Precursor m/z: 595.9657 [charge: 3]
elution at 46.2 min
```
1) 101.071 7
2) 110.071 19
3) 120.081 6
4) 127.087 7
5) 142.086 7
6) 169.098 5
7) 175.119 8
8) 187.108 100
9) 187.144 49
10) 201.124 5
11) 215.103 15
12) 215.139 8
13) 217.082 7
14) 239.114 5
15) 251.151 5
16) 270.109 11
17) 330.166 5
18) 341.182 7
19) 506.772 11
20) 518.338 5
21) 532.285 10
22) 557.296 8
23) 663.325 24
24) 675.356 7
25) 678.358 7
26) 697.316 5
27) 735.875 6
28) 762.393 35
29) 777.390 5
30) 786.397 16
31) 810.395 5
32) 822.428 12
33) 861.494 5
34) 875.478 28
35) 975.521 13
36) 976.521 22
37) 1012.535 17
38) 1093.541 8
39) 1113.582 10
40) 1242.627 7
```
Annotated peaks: 175.12 (y1 +R); 532.29 (y5); 663.33 (y6 +M); 762.39 (y7 +V); 875.48 (y8 +L); 1012.54 (y9 +H); 506.77 (y9(2+)); 1113.58 (y10 +T); 557.30 (y10(2+)); 1242.63 (y11 +E); 678.36 (y12(2+) +I); 735.88 (y13(2+) +D); 786.40 (y14(2+) +T); 215.10 (b2 +DV); 777.39 (y14-H2O(2+)); 187.11 (a2); 201.12 (int. VT); 217.08 (int. TD); 239.11 (int. TH); 251.15 (int. HL); 330.17 (int. TDI); 101.07 (imm(Q)); 110.07 (imm(H))
Peptide call: DVTDIETHLVMSQAAR
Certainty: secure
Formula: C74H124N22O27S | Monoisotopic mass: 1784.8727 Da | Mass error: +1.4 ppm | Matched intensity: 66% | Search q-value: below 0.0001 | Measured neutral mass: 1784.875 Da | Residues the ladder does not order: D1-V2, S12-A15

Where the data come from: Peptides were generated by digestion with trypsin. Frag. method: HCD.